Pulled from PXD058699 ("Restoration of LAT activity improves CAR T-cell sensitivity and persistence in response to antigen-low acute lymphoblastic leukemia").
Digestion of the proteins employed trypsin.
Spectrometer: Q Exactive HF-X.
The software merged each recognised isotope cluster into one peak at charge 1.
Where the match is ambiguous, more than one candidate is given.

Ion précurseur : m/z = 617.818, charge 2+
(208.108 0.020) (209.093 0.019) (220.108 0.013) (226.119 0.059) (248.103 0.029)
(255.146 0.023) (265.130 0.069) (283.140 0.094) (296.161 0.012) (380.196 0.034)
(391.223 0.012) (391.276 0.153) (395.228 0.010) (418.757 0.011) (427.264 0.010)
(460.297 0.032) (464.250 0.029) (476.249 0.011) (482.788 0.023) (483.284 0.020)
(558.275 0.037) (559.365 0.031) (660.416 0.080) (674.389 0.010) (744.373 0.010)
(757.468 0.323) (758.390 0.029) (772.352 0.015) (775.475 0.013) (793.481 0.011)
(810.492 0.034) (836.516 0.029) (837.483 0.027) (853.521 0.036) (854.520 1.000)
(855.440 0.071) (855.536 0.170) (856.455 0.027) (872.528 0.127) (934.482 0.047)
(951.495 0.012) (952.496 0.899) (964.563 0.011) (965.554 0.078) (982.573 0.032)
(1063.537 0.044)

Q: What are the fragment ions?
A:
226.12: internal-PQ
255.15: a3
265.13: b3-18
283.14: b3
296.16: internal-PPT
380.20: b4
391.28: y3
395.23: internal-PPTV
460.30: y4-98
558.28: y4
559.37: y5-98
660.42: y6-98
757.47: y7-98
758.39: y6
854.52: y8-98
855.44: y7
934.48: y8-18
952.50: y8
982.57: y9-98
1063.54: y9-17

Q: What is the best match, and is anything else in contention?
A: GPQPPTVS[+79.9663]PIR[+6.0201]
Assignment confidence: 0.99
Not ruled out: none